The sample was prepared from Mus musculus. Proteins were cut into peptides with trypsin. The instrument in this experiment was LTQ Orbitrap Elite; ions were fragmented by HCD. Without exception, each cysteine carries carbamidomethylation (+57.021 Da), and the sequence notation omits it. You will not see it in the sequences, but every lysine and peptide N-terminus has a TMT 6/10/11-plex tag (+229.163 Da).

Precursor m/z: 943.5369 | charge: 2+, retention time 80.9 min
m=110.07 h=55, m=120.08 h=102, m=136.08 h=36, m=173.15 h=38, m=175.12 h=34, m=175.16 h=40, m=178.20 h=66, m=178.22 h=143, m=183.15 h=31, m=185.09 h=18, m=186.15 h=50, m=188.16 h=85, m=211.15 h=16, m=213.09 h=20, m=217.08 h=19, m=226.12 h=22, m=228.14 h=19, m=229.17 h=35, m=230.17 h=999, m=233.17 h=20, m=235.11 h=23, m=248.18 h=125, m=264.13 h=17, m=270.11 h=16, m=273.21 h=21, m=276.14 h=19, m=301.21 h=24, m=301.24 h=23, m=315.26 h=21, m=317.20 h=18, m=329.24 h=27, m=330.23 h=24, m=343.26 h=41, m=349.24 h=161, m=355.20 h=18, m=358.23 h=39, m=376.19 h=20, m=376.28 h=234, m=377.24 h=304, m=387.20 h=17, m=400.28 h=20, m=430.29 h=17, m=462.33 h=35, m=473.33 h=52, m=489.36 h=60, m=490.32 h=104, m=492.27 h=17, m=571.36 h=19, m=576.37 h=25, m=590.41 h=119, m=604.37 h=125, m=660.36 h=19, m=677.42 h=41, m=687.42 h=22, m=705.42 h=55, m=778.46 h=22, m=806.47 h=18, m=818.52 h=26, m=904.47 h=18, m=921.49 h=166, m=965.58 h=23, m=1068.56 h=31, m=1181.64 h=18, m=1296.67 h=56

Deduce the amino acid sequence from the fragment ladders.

Given a precursor m/z of 943.5369 and a charge of 2+, the neutral mass equals 1885.059 Da.

From a start of water plus a proton (19.018), the y ions read from the C-terminal end:
y1 376.28: +357.26 = K(+229.16)
y2 489.36: +113.08 = L/I
y3 590.41: +101.05 = T
y5 818.52: +228.11 = possibly D + L/I, or E + V, or M + P (order not shown)
y6 965.58: +147.06 = F
From the final y ion to the whole peptide (MH+): 920.49 = an unread stretch

For the b series, read from the N-terminus and start from a proton (1.007):
b1 377.24: +376.23 = F with the terminal +229.16
b2 490.32: +113.08 = L/I
b3 604.37: +114.05 = N
b4 705.42: +101.05 = T
b5 806.47: +101.05 = T
b6 921.49: +115.02 = D
b7 1068.56: +147.07 = F
b8 1181.64: +113.08 = L/I
b9 1296.67: +115.03 = D
MH+ less water exceeds the last b ion by 571.39, corresponding to an unread stretch

For the matched peptide, FLNTTDFLDTIK, the calculated mass is 1885.060 Da. The steps do not tell L from I, so the letters chosen there are not shown by the ladders.

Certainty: 0.99
What each peak is:
120.08  immonium F
217.08  int TD
228.14  int LN
230.17  intact tag
349.24  a1
376.19  int DFL
376.28  y1
377.24  b1
462.33  a2
489.36  y2
490.32  b2
576.37  a3
590.41  y3
604.37  b3
677.42  a4
687.42  y4-18
705.42  b4
806.47  b5
818.52  y5
904.47  b6-17
921.49  b6
965.58  y6
1068.56  b7
1181.64  b8
1296.67  b9